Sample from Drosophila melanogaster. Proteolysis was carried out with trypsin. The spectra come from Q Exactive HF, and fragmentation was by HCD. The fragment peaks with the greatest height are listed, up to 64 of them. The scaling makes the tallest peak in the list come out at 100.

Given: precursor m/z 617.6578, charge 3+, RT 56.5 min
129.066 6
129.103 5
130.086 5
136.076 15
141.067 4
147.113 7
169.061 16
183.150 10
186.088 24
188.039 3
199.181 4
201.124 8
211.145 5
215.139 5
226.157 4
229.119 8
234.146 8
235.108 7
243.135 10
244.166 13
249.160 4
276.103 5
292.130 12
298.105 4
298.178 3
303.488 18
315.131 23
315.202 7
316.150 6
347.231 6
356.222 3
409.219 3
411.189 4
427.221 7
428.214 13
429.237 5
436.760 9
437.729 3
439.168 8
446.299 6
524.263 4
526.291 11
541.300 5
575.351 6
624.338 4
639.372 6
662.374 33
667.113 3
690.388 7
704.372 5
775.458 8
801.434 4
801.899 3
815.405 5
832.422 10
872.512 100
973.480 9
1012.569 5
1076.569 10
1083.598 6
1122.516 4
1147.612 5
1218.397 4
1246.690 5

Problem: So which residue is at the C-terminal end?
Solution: The residue is lysine (K).

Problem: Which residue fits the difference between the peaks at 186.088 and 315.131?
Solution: gap=129.043; residue=glutamate (E); residue mass=129.043

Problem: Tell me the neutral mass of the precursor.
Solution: Subtract 1.00728 from the m/z and multiply the result by 3: 1849.952 Da.

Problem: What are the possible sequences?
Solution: GQELIYAGM[Oxidation]PISEVLSK
Confidence: firm, 99%

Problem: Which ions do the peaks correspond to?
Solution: 129.066 internal AG | 129.103 y1-18 | 130.086 y1-17 | 136.076 immonium Y | 147.113 y1 | 169.061 b2-17 | 183.150 internal PI-28 | 186.088 b2 | 201.124 internal IS | 211.145 internal PI | 215.139 y4-17(2+) | 229.119 internal EV | 234.146 y2 | 235.108 internal YA | 243.135 internal EL | 276.103 internal AGM[Oxidation] | 292.130 internal YAG | 298.105 b3-17 | 298.178 internal PIS | 315.131 b3 | 316.150 internal SEV | 347.231 y3 | 356.222 internal ELI | 411.189 b4-17 | 427.221 internal PISE | 428.214 b4 | 429.237 internal ISEV | 436.760 y8(2+) | 439.168 internal YAGM[Oxidation] | 446.299 y4 | 526.291 internal PISEV | 541.300 b5 | 639.372 internal PISEVL | 662.374 y6 | 775.458 y7 | 832.422 b8 | 872.512 y8 | 1012.569 y10-64 | 1076.569 y10 | 1147.612 y11